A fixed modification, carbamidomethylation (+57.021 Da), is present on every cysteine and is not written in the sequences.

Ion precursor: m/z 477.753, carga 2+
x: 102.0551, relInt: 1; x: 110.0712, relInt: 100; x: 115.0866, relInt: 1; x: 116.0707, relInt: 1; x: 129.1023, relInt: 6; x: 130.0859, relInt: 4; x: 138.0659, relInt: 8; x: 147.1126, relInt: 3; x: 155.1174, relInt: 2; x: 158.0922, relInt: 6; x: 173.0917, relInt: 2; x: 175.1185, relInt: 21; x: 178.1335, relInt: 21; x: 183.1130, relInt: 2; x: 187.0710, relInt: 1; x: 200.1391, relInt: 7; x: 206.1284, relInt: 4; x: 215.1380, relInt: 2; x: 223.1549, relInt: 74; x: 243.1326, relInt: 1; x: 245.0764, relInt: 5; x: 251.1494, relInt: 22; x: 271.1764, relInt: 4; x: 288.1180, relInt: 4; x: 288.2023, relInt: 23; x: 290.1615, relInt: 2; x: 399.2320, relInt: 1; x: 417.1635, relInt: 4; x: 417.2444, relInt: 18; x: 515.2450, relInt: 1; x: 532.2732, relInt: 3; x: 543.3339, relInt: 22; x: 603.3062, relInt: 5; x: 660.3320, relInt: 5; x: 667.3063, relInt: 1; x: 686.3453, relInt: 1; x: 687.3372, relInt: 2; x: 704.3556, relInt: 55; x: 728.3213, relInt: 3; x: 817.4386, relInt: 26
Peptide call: HITADELR 99%
Theoretical neutral mass: 953.4930 Da | Share of listed intensity explained: 81% | Bonds covered: 7 of 7 | Precursor neutral mass: 953.491 Da
Assigned peaks:
Imm-E	102.0551
Imm-H	110.0712
y(1)-NH3	158.0922
TA internal	173.0917
y(1)	175.1185
AD internal	187.0710
IT internal	215.1380
a(2)	223.1549
EL internal	243.1326
DE internal	245.0764
b(2)	251.1494
y(2)-NH3	271.1764
TAD internal	288.1180
y(2)	288.2023
y(3)-H2O	399.2320
TADE internal	417.1635
y(3)	417.2444
y(4)-NH3	515.2450
y(4)	532.2732
y(5)	603.3062
b(6)	667.3063
y(6)-H2O	686.3453
y(6)	704.3556
y(7)	817.4386

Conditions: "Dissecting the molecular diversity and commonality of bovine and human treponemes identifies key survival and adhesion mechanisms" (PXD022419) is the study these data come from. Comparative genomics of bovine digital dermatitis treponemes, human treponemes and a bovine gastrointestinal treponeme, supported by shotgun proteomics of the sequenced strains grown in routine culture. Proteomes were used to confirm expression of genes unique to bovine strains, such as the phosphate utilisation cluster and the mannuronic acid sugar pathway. Conditions of this sample: material: cell pellet. Proteins were subjected to digestion with trypsin. Mass spectrometer used: Q Exactive.